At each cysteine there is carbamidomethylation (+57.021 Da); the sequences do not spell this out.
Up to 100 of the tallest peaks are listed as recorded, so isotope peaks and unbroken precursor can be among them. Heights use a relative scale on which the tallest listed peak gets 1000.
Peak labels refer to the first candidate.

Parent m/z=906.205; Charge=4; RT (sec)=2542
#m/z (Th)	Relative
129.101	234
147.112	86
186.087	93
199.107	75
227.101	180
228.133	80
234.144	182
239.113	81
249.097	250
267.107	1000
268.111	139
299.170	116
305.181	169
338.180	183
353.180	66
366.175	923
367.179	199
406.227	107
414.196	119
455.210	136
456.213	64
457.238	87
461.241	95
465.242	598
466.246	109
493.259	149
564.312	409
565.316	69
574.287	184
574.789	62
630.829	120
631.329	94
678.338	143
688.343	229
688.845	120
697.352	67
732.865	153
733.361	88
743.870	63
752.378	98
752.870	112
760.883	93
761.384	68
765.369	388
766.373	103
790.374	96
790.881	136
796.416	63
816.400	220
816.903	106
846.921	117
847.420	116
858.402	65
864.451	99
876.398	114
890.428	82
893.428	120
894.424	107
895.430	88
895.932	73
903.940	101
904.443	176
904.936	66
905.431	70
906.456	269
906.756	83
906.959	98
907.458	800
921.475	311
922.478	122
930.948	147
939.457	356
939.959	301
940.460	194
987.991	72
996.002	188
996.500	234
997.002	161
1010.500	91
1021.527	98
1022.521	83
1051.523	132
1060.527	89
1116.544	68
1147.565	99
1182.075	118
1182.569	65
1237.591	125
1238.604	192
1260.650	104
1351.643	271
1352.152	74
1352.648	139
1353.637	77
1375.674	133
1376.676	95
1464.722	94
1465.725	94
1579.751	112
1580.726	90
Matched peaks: 147.112 y1, 234.144 y2, 305.181 y3, 406.227 y4, 493.259 y5, 678.338 y8, 765.369 y9, 893.428 y10, 1021.527 y11, 1237.591 y13, 1351.643 y14, 1464.722 y15, 732.865 y15^2, 1579.751 y16, 790.374 y16^2, 846.921 y17^2, 903.940 y18^2, 939.457 y19^2, 996.002 y20^2, 267.107 b2, 366.175 b3, 465.242 b4, 564.312 b5, 921.475 b8, 461.241 b8^2, 1147.565 b10, 574.287 b10^2, 1260.650 b11, 630.829 b11^2, 1375.674 b12, 688.343 b12^2, 752.378 b13^2, 816.400 b14^2, 129.101 y1-H2O, 876.398 y10-NH3, 930.948 y19-NH3^2, 1051.523 y21-NH3^2, 249.097 b2-H2O, 904.443 b8-NH3, 239.113 a2, 338.180 a3, 186.087 internal AN, 199.107 internal PE-CO, 227.101 internal PE, 228.133 internal NL, 299.170 internal LAN, 414.196 internal ANLD, 455.210 internal DPEL, 457.238 internal VKND, 268.111 b2 13C, 367.179 b3 13C, 456.213 internal DPEL 13C, 466.246 b4 13C, 565.316 b5 13C, 574.789 b10^2 13C, 631.329 b11^2 13C, 688.845 b12^2 13C, 733.361 y15^2 13C, 766.373 y9 13C, 790.881 y16^2 13C, 816.903 b14^2 13C, 847.420 y17^2 13C, 894.424 y10 13C, 895.430 y10 13C2, 922.478 b8 13C, 939.959 y19^2 13C, 940.460 y19^2 13C2, 996.500 y20^2 13C, 997.002 y20^2 13C2, 1352.648 y14 13C, 1376.676 b12 13C, 1465.725 y15 13C
Likeliest peptide: [Acetyl]-SHVVVKNDPELDQQLANLDLNSEKQSGGASTASK
Assignment confidence: very strong, 99%
Molecular formula: C151H249N45O58 | Source protein: ATP-dependent RNA helicase DDX3Y (DDX3Y, O15523) | Protein's organism: Homo sapiens | Measured neutral mass: 3620.791 Da

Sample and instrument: The sample analysed here came from Homo sapiens. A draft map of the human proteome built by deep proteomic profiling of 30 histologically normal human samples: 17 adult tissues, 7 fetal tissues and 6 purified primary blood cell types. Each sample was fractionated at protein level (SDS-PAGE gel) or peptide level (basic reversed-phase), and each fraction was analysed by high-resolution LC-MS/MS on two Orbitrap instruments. Recorded for this sample: clinical group: histologically normal; time: fetal; material: testis; extract: basic reversed-phase peptide fractionation; method: basic reversed-phase fractionation, LTQ Orbitrap Elite; fraction: 17. The sample was digested using trypsin. Note that fragmentation was by HCD.